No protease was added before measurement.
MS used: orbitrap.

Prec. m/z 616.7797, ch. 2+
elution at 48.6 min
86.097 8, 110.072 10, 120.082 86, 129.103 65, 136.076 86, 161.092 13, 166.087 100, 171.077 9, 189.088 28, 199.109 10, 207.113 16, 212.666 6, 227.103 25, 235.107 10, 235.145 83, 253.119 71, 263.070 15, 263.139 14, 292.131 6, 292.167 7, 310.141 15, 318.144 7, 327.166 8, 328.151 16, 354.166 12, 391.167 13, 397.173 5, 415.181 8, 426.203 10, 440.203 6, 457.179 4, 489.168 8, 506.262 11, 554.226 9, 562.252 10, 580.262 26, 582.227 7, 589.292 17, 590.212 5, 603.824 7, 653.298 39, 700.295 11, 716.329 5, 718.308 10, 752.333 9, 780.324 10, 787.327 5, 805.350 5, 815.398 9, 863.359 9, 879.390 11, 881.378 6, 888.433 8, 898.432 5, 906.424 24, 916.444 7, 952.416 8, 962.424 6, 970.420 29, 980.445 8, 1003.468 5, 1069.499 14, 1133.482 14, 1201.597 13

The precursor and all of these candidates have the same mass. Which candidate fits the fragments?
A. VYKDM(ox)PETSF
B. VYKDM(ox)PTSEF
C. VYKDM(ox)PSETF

VYKDM(ox)PETSF, choice A. b and y ions matched to peaks: 12 for A, 8 for B and 7 for C.

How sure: 0.99
Peak assignments: 120.082 immonium F | 136.076 immonium Y | 161.092 internal TS-CO | 166.087 y1 | 171.077 internal TS-H2O | 189.088 internal TS | 199.109 internal PE-CO | 227.103 internal PE | 235.107 y2-H2O | 235.145 a2 | 253.119 y2 | 263.070 internal DM(ox) | 263.139 b2 | 292.167 internal YK | 310.141 internal PET-H2O | 318.144 b5-H2O^2 | 328.151 internal PET | 354.166 y3 | 391.167 internal KDM(ox) | 415.181 internal PETS | 440.203 b7^2 | 489.168 internal DM(ox)PE | 506.262 b4 | 554.226 internal YKDM(ox) | 562.252 y5-H2O | 580.262 y5 | 653.298 b5 | 815.398 b7-CH4SO | 879.390 b7 | 906.424 y8-CH4SO | 916.444 b8-CH4SO | 952.416 y8-H2O | 962.424 b8-H2O | 970.420 y8 | 980.445 b8 | 1003.468 b9-CH4SO | 1133.482 y9